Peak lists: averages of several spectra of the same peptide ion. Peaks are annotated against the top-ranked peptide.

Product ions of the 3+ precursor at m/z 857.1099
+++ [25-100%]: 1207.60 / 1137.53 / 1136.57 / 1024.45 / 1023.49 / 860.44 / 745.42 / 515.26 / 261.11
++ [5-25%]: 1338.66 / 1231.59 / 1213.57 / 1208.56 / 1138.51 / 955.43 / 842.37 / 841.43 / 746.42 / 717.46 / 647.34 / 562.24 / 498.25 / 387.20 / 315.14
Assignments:
ion	m/z
b2	261.11
y3	387.20
y4-NH3	498.25
y4	515.26
b15 2+	717.46
y6	745.42
y6 isotope	746.42
b9-H2O	841.43
y7	860.44
b10-NH3	955.43
y8	1023.49
y8 isotope	1024.45
y9	1136.57
y9 isotope	1137.53
y10	1207.60
y10 isotope	1208.56
b13-H2O	1213.57
b13	1231.59
y11	1338.66
Shortlist: {"LFVNSPGGSLSATMAIYDVMQLVR": 0.90}
Mods: none | Molecular formula: C114H185N29O34S2 | Calculated monoisotopic mass: 2568.3080 Da | Bonds covered: 9 of 23 | Residues whose order the peaks leave open: L1-F2, V3-T13, V19-M20, L22-R24

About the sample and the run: Origin (species): Zea mays. The data were collected using HCD fragmentation. Fragment masses are of low resolution, good to about 0.5 m/z.